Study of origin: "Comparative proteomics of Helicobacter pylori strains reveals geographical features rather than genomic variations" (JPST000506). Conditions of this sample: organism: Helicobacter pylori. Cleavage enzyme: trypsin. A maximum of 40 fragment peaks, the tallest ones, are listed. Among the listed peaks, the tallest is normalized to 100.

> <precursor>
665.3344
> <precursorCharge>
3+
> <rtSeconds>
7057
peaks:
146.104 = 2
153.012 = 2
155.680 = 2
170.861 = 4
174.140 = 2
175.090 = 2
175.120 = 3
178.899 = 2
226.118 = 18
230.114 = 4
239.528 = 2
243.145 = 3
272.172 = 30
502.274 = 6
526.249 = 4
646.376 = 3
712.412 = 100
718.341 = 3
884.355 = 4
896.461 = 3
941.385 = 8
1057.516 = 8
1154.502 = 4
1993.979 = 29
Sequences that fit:
  MASHVNEDGVNKPIQAGAR, good, 90%
PTMs: none
Monoisotopic mass: 1992.9800 Da
Share of listed intensity explained: 55%
Cleavages seen: 8 of 18
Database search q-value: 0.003
Precursor neutral mass: 1992.981 Da
Specificity: one end was not made by the enzyme
Residues whose order the peaks leave open: M1-A2, S3-V5, N6-D8, V10-N11, P13-I14, Q15-A18
Ion assignments:
* 175.090 = a2
* 175.120 = y1
* 243.145 = internal-NK
* 502.274 = y5
* 526.249 = b5
* 712.412 = y7
* 884.355 = b8
* 896.461 = y17++
* 941.385 = b9
* 1154.502 = b11